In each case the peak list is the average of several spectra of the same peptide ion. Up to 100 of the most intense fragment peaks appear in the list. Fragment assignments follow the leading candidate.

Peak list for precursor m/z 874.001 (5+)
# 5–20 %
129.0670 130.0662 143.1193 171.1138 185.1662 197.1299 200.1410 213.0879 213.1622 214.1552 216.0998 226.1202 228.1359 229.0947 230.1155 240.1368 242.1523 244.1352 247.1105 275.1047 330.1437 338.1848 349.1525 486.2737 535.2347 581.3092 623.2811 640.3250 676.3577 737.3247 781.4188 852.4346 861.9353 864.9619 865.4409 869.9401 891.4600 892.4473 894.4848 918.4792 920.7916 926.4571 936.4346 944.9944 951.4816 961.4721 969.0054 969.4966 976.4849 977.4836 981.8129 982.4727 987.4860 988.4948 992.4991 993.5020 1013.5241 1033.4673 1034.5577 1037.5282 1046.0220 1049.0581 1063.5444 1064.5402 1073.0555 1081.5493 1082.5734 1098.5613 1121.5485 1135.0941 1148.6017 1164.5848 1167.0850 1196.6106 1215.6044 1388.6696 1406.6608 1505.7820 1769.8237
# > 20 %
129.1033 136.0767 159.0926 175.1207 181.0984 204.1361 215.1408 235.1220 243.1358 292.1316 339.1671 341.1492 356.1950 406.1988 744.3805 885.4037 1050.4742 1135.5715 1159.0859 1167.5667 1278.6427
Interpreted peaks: [(204.1361, "y2"), (406.1988, "y4"), (535.2347, "y5"), (737.3247, "y7"), (1406.6608, "y13"), (1769.8237, "y16"), (885.4037, "y16++"), (977.4836, "y18++"), (623.2811, "b5"), (936.4346, "b9"), (1050.4742, "b10"), (987.4860, "b26+++"), (129.1033, "y1-H2O"), (1388.6696, "y13-H2O"), (1033.4673, "b10-NH3"), (136.0767, "immonium Y"), (159.0926, "immonium W")]
Candidate sequences: {"KMYAEQGGANPDQVLN[Deamidated]MTWNYAIPHEPKSEEVAMESN[Deamidated]GK": 0.50, "KMYAEQGGANPDQVLNMTWN[Deamidated]YAIPHEPKSEEVAMESN[Deamidated]GK": 0.40}
The fragments leave the site open.

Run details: The sample was sourced from Escherichia coli. Peptides were fragmented with HCD.